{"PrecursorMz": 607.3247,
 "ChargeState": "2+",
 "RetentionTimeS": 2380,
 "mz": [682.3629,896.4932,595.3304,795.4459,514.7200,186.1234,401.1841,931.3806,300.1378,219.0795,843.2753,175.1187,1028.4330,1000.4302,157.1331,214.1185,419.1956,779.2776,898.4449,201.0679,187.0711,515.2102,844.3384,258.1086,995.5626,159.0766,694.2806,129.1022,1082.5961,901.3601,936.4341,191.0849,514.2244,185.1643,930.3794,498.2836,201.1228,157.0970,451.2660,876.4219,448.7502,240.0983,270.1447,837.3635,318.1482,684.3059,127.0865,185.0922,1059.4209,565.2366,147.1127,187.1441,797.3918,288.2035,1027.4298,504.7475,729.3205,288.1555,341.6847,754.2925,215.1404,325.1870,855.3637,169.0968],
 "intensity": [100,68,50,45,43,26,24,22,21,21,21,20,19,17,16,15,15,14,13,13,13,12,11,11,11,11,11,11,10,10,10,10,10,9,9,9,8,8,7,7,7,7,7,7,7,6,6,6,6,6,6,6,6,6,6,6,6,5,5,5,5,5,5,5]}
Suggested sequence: MSVTISPVSHR
Reliability: 99%
Modified residues: none
Calculated monoisotopic mass: 1212.6285 Da
Precursor error: +5.2 ppm
Share of listed intensity explained: 51%
Backbone bonds with an ion: 7 of 10
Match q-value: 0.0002
Taxon: Rattus norvegicus
Measured neutral mass: 1212.635 Da
Peak labels: 157.0970 internal SP-CO, 175.1187 y1, 185.0922 internal SP, 187.1441 internal TI-CO, 191.0849 a2, 201.0679 b2-H2O, 201.1228 internal VT, 215.1404 internal TI, 219.0795 b2, 270.1447 internal SVT-H2O, 288.1555 internal SVT, 300.1378 b3-H2O, 318.1482 b3, 341.6847 y6^2, 401.1841 b4-H2O, 419.1956 b4, 448.7502 y8^2, 595.3304 y5, 682.3629 y6, 795.4459 y7, 896.4932 y8, 995.5626 y9, 1082.5961 y10
Likely also present: EGALC(+45.99)EENM(+15.99)R, charge 2, m/z 607.24; its peaks: 187.0711 b2, 258.1086 b3, 565.2366 y4, 694.2806 y5, 843.2753 y6

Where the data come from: The biological source of the sample is Rattus norvegicus. Recorded for this sample: strain: BXH6 recombinant inbred; material: liver; genotype: wild type. Proteins were digested with trypsin. Mass spectrometer Orbitrap Exploris 480, fragmentation HCD.